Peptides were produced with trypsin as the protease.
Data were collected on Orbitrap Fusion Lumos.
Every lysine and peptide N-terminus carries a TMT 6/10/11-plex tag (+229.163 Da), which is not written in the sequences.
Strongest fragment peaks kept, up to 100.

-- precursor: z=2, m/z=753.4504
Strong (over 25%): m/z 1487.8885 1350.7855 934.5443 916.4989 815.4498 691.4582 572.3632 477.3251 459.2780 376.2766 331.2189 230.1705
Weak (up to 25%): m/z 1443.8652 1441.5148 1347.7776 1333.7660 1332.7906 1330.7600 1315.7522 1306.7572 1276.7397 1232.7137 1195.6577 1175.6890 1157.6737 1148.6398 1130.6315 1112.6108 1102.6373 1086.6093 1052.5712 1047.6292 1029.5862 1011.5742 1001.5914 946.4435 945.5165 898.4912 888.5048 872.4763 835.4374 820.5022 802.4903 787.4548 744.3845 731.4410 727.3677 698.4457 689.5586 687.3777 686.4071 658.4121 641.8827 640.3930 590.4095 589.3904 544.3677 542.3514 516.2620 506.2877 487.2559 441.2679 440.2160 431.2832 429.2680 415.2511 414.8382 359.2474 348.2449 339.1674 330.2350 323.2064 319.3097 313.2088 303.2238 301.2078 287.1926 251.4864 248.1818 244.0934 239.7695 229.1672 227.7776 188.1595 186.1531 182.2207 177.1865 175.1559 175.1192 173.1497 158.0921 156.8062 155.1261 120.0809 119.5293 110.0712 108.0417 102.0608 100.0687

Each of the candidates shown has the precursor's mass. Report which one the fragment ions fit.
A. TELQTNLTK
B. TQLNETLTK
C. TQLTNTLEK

Result: B, TQLNETLTK. Tally of matched b and y ions: 8 for A, 16 for B and 11 for C.

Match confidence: 99%
Interpreted peaks:
376.2766  y1
477.3251  y2
590.4095  y3
691.4582  y4
820.5022  y5
934.5443  y6
1047.6292  y7
1175.6890  y8
331.2189  b1
459.2780  b2
572.3632  b3
686.4071  b4
815.4498  b5
916.4989  b6
1029.5862  b7
1130.6315  b8
359.2474  y1-NH3
802.4903  y5-H2O
1157.6737  y8-H2O
441.2679  b2-H2O
898.4912  b6-H2O
1011.5742  b7-H2O
1112.6108  b8-H2O
303.2238  a1
431.2832  a2
544.3677  a3
658.4121  a4
787.4548  a5
888.5048  a6
1001.5914  a7
1102.6373  a8
244.0934  internal NE
230.1705  whole tag